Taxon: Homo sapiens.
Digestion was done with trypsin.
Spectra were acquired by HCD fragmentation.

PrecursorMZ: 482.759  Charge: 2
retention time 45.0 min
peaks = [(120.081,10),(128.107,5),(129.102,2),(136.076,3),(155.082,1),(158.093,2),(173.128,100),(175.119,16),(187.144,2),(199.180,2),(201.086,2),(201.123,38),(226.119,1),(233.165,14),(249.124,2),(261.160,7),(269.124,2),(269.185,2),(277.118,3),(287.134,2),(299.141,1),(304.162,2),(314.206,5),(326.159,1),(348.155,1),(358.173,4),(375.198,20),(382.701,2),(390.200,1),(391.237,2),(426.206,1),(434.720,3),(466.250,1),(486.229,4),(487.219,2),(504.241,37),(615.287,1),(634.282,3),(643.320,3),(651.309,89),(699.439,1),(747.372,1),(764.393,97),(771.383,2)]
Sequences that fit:
1. SIIFEAER (firm, 99%)
Modifications: none; Molecular formula: C43H69N11O14; Monoisotopic mass: 963.5025 Da; Source protein: Epidermal growth factor-like protein 6 (EGFL6, Q8IUX8); Location: 517-524; Protein's organism: Homo sapiens; Stretches of unproven order: S1-I2
Matched peaks: 175.119 -> y1, 304.162 -> y2, 375.198 -> y3, 504.241 -> y4, 651.309 -> y5, 326.159 -> y5^2, 764.393 -> y6, 382.701 -> y6^2, 201.123 -> b2, 314.206 -> b3, 158.093 -> y1-17, 287.134 -> y2-17, 358.173 -> y3-17, 486.229 -> y4-18, 487.219 -> y4-17, 634.282 -> y5-17, 747.372 -> y6-17, 173.128 -> a2, 201.086 -> int EA, 233.165 -> int IF-28, 249.124 -> int FE-28, 261.160 -> int IF, 277.118 -> int FE, 348.155 -> int FEA, 390.200 -> int IFE, 120.081 -> imm(F)